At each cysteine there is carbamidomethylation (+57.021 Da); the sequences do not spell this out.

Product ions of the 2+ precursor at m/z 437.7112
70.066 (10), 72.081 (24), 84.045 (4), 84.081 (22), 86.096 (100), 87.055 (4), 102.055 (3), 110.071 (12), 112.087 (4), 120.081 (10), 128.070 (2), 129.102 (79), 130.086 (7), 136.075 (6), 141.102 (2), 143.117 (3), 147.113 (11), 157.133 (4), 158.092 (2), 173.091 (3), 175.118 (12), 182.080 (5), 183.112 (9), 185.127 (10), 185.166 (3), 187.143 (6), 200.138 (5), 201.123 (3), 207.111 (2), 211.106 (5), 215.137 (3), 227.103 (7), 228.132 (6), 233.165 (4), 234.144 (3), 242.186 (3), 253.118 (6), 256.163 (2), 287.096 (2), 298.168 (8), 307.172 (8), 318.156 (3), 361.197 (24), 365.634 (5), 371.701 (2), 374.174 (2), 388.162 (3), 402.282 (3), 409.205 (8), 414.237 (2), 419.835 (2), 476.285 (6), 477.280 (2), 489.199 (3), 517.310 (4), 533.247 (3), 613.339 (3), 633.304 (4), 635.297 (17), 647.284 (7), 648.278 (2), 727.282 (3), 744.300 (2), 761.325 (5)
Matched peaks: 175.118 y1, 361.197 y2, 533.247 y4, 647.284 y5, 761.325 y6, 228.132 b2, 158.092 y1-17, 744.300 y6-17, 211.106 b2-17, 200.138 a2, 287.096 internal NGD, 86.096 immonium L/I, 87.055 immonium N, 112.087 immonium R-17
Ranking:
1. LNNGDWR (confidence 0.98)
Modified residues: none
Molecular formula: C37H55N13O12
Calculated mass: 873.4093 Da
Error: -1.7 ppm
Matched intensity: 33%
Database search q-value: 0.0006
Protein: 20S-pre-rRNA D-site endonuclease NOB1 (NOB1, Q08444)
Residues: 106-112
Protein's organism: Saccharomyces cerevisiae
Residues whose order the peaks leave open: G4-D5

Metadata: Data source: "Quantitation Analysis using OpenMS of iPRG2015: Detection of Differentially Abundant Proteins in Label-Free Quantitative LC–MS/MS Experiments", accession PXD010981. The sample analysed here came from Saccharomyces cerevisiae. Sample details: strain: S288c (ATCC 204508); material: tryptic digest of whole cells with spiked-in protein digests; spike-in mixture: sample 1. Cleaved with trypsin. Run on Q Exactive, fragmented with HCD.